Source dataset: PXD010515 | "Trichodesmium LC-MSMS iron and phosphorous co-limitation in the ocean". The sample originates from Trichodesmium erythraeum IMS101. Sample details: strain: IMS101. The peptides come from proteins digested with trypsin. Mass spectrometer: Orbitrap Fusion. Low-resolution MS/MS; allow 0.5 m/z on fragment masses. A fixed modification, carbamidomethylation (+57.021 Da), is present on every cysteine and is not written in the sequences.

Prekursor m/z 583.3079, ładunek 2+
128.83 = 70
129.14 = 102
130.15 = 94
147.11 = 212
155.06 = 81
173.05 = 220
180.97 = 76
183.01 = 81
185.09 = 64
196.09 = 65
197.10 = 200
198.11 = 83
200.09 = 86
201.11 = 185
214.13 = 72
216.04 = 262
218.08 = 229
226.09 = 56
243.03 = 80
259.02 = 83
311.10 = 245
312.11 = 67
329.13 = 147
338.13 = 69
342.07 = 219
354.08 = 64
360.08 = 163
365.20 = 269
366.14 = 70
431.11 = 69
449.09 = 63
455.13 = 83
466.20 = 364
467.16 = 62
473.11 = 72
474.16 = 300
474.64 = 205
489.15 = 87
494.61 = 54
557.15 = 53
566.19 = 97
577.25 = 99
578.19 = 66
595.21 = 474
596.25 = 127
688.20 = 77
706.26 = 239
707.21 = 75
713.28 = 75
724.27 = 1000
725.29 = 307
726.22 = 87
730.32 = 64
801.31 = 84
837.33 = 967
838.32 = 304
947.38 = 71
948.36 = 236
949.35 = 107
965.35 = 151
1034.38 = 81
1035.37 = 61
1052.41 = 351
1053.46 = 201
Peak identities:
724.27 y6
837.33 y7
595.21 y5
466.20 y4
1052.41 y9
725.29 y6 isotope
838.32 y7 isotope
474.16 y8-H2O++
365.20 y3
311.10 b3-H2O
706.26 y6-H2O
948.36 b8
218.08 y2
173.05 a2
147.11 y1
1053.46 y9 isotope
201.11 b2
965.35 y8
329.13 b3
596.25 y5 isotope
949.35 b8 isotope
577.25 y5-H2O
200.09 y2-H2O
801.31 b7
183.01 b2-H2O
947.38 y8-H2O
366.14 y3 isotope
449.09 y4-NH3
467.16 y4 isotope
Top candidate: LSQIEETFAK
Posterior probability: 99%
Could also be: none
Mods: none; Molecular formula: C52H84N12O18; Monoisotopic mass: 1164.6027 Da; Matched intensity: 69%; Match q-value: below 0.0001; Precursor neutral mass: 1164.601 Da